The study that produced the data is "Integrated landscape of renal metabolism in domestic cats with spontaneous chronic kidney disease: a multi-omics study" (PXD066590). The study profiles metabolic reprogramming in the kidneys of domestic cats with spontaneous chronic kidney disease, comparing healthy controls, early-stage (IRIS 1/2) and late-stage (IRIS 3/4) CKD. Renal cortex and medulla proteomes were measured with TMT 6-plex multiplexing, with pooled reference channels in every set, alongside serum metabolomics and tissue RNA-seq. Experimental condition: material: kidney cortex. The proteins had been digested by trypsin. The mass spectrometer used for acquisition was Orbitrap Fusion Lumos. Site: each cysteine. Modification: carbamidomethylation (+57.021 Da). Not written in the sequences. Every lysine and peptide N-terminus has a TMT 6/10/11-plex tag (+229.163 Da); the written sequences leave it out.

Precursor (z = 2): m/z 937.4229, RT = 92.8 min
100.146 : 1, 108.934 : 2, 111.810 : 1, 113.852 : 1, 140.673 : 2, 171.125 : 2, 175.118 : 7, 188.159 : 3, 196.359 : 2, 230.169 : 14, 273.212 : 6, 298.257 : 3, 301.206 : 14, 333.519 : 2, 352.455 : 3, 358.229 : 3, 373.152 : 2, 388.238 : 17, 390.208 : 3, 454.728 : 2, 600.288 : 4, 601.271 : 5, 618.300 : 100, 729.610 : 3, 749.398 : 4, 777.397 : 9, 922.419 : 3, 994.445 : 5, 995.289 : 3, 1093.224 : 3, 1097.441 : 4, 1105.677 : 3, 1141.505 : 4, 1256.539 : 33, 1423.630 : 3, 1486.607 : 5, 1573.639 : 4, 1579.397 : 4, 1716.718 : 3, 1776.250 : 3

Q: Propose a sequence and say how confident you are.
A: {"ASPYECGFDPMGSAR": "99%"}

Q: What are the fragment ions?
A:
m/z 175.118: y1
m/z 390.208: y4
m/z 618.300: y6
m/z 1097.441: y10
m/z 1486.607: y13
m/z 1573.639: y14
m/z 301.206: b1
m/z 388.238: b2
m/z 777.397: b5
m/z 994.445: b7
m/z 1141.505: b8
m/z 1256.539: b9
m/z 600.288: y6-18
m/z 601.271: y6-17
m/z 273.212: a1
m/z 749.398: a5
m/z 373.152: internal PMGS
m/z 230.169: whole tag

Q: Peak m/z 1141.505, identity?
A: At m/z 1141.505: b8, corresponding to the first 8 residues (ASPYECGF), charge 1+.

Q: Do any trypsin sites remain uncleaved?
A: None were missed.